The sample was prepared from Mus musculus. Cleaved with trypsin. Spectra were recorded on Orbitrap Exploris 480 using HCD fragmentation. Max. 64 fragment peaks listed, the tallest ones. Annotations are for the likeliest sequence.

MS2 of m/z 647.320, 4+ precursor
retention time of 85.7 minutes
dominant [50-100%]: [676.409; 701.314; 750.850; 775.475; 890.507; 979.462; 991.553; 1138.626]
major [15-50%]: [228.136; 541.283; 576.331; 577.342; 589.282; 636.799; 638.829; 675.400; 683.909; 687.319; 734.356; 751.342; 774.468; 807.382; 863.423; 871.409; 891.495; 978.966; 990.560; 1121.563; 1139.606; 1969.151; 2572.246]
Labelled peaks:
m/z 228.14: b2
m/z 541.28: y5
m/z 636.80: y11++
m/z 701.31: y12++
m/z 750.85: y13++
m/z 807.38: y14++
m/z 871.41: y15++
m/z 978.97: y17++
m/z 979.46: y17++ isotope
What it could be: {"VQTSTLSQQLVEMEAERDHAASR": "probable"}
Modified residues: none
Molecular formula: C105H176N34O40S
Calculated monoisotopic mass: 2585.2504 Da
Explained intensity: 32%
Bonds covered: 8 of 22
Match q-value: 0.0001
Neutral mass: 2585.251 Da
Order not fixed by the main ion series: V1-Q2, T3-L6, S7-Q8, M13-D18, H19-R23